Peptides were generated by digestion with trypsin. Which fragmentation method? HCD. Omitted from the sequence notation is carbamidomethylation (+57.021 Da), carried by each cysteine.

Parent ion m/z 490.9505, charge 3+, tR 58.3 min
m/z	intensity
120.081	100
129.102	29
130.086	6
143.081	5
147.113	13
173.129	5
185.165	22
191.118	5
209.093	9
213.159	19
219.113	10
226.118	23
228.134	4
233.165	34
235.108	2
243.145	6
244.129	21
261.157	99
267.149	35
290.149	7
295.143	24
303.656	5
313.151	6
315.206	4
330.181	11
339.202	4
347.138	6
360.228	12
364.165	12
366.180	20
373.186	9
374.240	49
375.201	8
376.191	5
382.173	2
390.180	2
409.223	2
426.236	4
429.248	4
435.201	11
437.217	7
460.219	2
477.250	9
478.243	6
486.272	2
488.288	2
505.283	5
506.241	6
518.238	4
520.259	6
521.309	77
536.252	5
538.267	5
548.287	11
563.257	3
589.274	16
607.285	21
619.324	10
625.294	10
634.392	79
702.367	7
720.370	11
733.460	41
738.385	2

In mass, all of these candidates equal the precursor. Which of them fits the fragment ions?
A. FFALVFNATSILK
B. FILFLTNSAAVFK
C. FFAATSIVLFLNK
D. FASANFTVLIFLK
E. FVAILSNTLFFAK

C, namely FFAATSIVLFLNK. Matched ions (b and y): 3 for A, 5 for B, 12 for C, 2 for D and 1 for E.

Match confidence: 99%
Peaks accounted for: y1 at 147.11, y2 at 261.16, y3 at 374.24, y4 at 521.31, y5 at 634.39, y6 at 733.46, b2 at 295.14, b3 at 366.18, b4 at 437.22, b5 at 538.27, b6 at 625.29, b7 at 738.39, y1-H2O at 129.10, y1-NH3 at 130.09, y2-H2O at 243.15, y2-NH3 at 244.13, b5-H2O at 520.26, b6-H2O at 607.29, b7-H2O at 720.37, a2 at 267.15, a4 at 409.22, internal AA at 143.08, internal IV-CO at 185.17, internal FA-CO at 191.12, internal IV at 213.16, internal FA at 219.11, internal LN at 228.13, internal FAA at 290.15, internal VLF at 360.23, internal FLN at 375.20, internal LFLN at 488.29, imm F at 120.08